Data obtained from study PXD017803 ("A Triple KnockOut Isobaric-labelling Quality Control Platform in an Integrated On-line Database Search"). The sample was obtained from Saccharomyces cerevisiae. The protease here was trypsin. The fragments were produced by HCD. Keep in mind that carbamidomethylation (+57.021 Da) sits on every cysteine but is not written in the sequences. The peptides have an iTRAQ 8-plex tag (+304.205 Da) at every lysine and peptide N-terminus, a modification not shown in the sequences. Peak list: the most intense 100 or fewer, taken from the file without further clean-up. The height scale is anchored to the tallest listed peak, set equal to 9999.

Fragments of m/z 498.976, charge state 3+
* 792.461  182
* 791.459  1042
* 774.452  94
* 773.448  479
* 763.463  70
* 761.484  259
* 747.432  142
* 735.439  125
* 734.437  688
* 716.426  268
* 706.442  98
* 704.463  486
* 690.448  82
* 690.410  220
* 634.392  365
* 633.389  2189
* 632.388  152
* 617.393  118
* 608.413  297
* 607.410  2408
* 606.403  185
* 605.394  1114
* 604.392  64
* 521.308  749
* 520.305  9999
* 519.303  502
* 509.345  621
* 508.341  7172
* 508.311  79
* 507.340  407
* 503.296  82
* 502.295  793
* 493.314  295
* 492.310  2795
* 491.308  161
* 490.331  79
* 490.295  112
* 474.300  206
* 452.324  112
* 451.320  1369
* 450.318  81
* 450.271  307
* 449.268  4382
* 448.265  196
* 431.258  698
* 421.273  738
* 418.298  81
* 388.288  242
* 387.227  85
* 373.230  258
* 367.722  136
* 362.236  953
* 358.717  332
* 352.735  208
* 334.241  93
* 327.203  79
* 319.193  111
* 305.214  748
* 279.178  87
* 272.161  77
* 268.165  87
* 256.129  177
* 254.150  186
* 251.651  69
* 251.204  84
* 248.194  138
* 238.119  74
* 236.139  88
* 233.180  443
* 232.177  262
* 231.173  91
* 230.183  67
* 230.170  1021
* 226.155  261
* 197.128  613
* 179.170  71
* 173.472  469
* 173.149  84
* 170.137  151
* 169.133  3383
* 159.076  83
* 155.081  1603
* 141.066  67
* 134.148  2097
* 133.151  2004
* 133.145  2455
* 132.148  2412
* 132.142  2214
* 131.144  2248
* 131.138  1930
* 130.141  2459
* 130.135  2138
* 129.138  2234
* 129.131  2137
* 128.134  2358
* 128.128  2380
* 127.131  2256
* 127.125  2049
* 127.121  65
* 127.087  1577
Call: GSAITGPVGK (99%)
Formula: C52[13C]14H115N17[15N]2O19
Monoisotopic mass: 1493.9027 Da
Bonds covered: 9 of 9
Source protein: Large ribosomal subunit protein uL14A (RPL23A, P0CX41)
Protein's organism: Saccharomyces cerevisiae
Measured neutral mass: 1493.906 Da
Residues whose order the peaks leave open: none
Ion assignments: 127.087 int. GP-CO, 141.066 int. SA-H2O, 155.081 int. GP, 159.076 int. SA, 169.133 int. PV-CO, 170.137 int. PV-CO isotope, 197.128 int. PV, 238.119 int. TGP-H2O, 254.150 int. GPV, 256.129 int. TGP, 272.161 int. SAI, 305.214 intact tag, 334.241 a1, 352.735 y4 2+, 362.236 b1, 421.273 a2, 431.258 b2-H2O, 449.268 b2, 450.271 b2 isotope, 451.320 y1, 452.324 y1 isotope, 490.331 y2-H2O, 492.310 a3, 493.314 a3 isotope, 502.295 b3-H2O, 503.296 b3-H2O isotope, 508.341 y2, 509.345 y2 isotope, 520.305 b3, 521.308 b3 isotope, 605.394 a4, 606.403 a4 isotope, 607.410 y3, 608.413 y3 isotope, 633.389 b4, 634.392 b4 isotope, 704.463 y4, 706.442 a5, 716.426 b5-H2O, 734.437 b5, 735.439 b5 isotope, 761.484 y5, 763.463 a6, 773.448 b6-H2O, 774.452 b6-H2O isotope, 791.459 b6, 792.461 b6 isotope